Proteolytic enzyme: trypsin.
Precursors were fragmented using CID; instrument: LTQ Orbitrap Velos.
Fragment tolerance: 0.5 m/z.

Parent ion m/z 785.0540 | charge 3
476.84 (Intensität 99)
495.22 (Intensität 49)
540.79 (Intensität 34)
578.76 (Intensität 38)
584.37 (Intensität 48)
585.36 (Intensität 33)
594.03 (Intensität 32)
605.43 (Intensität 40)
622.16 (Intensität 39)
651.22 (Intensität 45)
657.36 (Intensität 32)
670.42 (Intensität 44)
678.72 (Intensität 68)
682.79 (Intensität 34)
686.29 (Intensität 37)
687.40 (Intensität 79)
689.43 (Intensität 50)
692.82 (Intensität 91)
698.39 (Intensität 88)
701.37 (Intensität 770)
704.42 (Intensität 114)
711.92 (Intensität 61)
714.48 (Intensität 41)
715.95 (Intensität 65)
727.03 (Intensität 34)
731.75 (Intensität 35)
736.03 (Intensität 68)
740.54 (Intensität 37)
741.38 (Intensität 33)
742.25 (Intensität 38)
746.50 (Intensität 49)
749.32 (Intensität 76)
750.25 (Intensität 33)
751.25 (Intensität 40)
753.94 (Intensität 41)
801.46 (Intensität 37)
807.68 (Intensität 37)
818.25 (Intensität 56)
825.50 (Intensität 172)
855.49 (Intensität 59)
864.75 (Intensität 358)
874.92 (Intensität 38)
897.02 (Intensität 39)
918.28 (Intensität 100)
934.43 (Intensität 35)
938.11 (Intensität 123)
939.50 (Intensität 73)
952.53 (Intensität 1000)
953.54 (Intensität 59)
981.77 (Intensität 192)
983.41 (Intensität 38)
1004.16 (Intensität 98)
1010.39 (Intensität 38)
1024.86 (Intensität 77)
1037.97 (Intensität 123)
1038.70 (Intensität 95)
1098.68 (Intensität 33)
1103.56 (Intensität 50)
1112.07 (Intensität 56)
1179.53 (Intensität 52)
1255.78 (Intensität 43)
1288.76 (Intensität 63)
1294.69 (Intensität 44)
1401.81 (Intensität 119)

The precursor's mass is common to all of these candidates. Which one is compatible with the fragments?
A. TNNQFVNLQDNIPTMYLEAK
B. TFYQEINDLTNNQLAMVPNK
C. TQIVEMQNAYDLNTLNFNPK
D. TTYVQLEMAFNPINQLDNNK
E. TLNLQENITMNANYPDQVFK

Final answer: A, TNNQFVNLQDNIPTMYLEAK. Compare the matched b and y ions: 14 for A, 0 for B, 0 for C, 3 for D and 3 for E.

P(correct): 99%
Annotation: 952.53 is y8+ | 701.37 is b12++ | 825.50 is y14++ | 1401.81 is b12+ | 704.42 is b6+ | 476.84 is y8++ | 692.82 is b12-H2O++ or b12-NH3++ | 687.40 is b6-NH3+ | 1288.76 is b11+ | 711.92 is y12++ | 953.54 is y8+ M+1 | 855.49 is y7+ | 1294.69 is y11+ | 801.46 is b7-NH3+